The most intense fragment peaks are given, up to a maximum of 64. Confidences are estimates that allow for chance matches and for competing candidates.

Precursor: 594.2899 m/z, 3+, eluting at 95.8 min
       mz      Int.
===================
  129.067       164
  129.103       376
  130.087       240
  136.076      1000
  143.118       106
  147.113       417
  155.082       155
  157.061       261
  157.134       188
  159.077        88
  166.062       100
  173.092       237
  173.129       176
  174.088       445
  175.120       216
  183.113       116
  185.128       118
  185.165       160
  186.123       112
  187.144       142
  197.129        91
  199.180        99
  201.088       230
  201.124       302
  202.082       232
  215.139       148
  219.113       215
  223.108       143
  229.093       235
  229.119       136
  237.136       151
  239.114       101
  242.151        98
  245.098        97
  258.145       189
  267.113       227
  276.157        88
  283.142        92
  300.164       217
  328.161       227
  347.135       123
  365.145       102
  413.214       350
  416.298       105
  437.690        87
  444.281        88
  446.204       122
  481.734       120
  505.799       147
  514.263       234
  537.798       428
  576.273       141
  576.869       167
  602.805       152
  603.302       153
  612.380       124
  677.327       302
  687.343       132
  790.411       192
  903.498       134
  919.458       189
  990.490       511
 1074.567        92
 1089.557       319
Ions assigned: 129.103 -> y(1)-H2O | 130.087 -> y(1)-NH3 | 136.076 -> imm. Y | 147.113 -> y(1) | 174.088 -> a(2) | 202.082 -> b(2) | 229.093 -> GGN internal | 258.145 -> y(2)-H2O | 276.157 -> y(2) | 328.161 -> GGNV internal | 347.135 -> b(3)-H2O | 365.145 -> b(3) | 413.214 -> y(3) | 514.263 -> y(4) | 677.327 -> y(5) | 790.411 -> y(6) | 919.458 -> y(7) | 990.490 -> y(8) | 1089.557 -> y(9)
Proposed peptides:
- NSYGGNVVAEIYTHEK [very high]
Formula: C78H117N21O27
Error: +2.9 ppm
Explained intensity: 46%
Bonds covered: 11 of 15
Protein match: VWFA domain-containing protein (CELE_T14B4.3, Q22482)
Measured neutral mass: 1779.848 Da
Stretches of unproven order: N1-S2, G4-V7

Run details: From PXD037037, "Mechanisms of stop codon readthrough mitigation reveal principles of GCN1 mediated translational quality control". The study covers Caenorhabditis elegans and Homo sapiens. The protease used was trypsin. Instrument: Q Exactive HF (fragmentation by HCD).